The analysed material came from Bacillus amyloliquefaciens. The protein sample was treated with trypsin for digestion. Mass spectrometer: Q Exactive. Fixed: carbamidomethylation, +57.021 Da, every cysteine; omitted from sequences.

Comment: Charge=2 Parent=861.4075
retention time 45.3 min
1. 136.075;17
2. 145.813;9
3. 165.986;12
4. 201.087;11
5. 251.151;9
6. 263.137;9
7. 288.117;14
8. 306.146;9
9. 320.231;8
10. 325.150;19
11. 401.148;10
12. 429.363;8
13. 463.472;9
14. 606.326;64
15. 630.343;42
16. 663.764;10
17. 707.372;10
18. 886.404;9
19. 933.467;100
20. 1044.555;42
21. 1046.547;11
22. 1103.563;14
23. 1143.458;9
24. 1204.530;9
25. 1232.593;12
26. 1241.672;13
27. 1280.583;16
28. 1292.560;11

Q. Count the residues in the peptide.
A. Peptide length = 16 residues.

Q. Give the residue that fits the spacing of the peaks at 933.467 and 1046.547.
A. Difference 113.080, in line with leucine or isoleucine (L/I) (residue mass 113.084).

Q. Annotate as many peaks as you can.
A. y5 606.326; y6 +T 707.372; y8 +PE 933.467; y9 +L 1046.547; y10 +G 1103.563; y11 +E 1232.593; b3 +ETG 288.117; b9 886.404; b4-H2O 401.148; int AE 201.087; Imm-Y 136.075

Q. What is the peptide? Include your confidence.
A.
* ETGMAEGLPETPAYQK (99%)

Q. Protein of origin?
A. Difficidin polyketide synthase (dfnH, A0A1S6KMD2), residues 1900 to 1915; number of other genes with the same peptide: 2.

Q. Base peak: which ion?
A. The ion y8 gives the peak at m/z 933.467; it corresponds to the last 8 residues (PETPAYQK), charge 1+.

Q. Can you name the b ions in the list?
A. b3 and b9.